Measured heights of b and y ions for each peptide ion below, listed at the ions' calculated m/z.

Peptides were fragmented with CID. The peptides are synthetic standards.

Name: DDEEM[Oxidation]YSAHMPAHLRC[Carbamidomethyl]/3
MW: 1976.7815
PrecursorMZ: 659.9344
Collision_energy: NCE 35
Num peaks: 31
231.061 11 b2
293.150 5 y4++
328.668 1 y5++
335.150 4 y2
360.104 10 b3
377.195 9 y6++
442.715 17 y7++
448.234 11 y3
489.146 10 b4
511.245 17 y8++
546.763 21 y9++
547.690 13 b9++
585.293 14 y4
590.279 78 y10++
613.210 5 b10++
636.182 14 b5
671.811 37 y11++
745.328 100 y12++
753.382 69 y6
765.785 8 b13++
799.245 6 b6
809.850 87 y13++
822.327 3 b14++
874.371 53 y14++
884.423 12 y7
886.277 3 b7
900.377 12 b15++
931.885 6 y15++
1021.482 2 y8
1094.373 4 b9
1225.414 3 b10

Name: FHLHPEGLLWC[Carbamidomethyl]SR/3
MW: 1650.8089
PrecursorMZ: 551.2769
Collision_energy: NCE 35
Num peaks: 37
175.119 7 y1
199.613 6 b3++
211.594 1 y3++
262.151 7 y2
268.142 8 b4++
285.135 22 b2
304.634 11 y4++
316.669 3 b5++
361.176 11 y5++
381.190 22 b6++
398.219 12 b3
409.701 19 b7++
417.718 6 y6++
422.182 36 y3
446.229 5 y7++
466.243 68 b8++
510.750 9 y8++
522.785 100 b9++
535.278 59 b4
559.277 34 y9++
608.261 89 y4
615.825 16 b10++
627.806 17 y10++
632.330 7 b5
684.348 45 y11++
695.840 11 b11++
721.345 49 y5
739.356 12 b12++
752.878 7 y12++
761.373 5 b6
818.394 4 b7
834.429 5 y6
891.451 28 y7
931.478 21 b8
1020.493 4 y8
1044.562 12 b9
1117.546 11 y9

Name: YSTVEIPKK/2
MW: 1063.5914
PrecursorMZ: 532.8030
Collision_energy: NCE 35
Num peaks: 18
243.176 2 y4++
251.103 22 b2
275.208 5 y2
352.150 3 b3
357.231 3 y6++
372.261 55 y3
407.755 41 y7++
451.219 27 b4
459.750 5 b8++
485.345 45 y4
580.261 9 b5
614.387 92 y5
693.345 12 b6
713.456 52 y6
790.398 5 b7
814.503 100 y7
901.535 23 y8
918.493 6 b8

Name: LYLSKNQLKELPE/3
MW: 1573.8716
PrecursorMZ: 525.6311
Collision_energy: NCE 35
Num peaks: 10
245.113 5 y2
277.155 9 b2
390.239 1 b3
477.271 6 b4
549.811 1 y9++
593.327 8 y10++
615.335 1 y5
649.869 100 y11++
665.890 10 b11++
731.401 9 y12++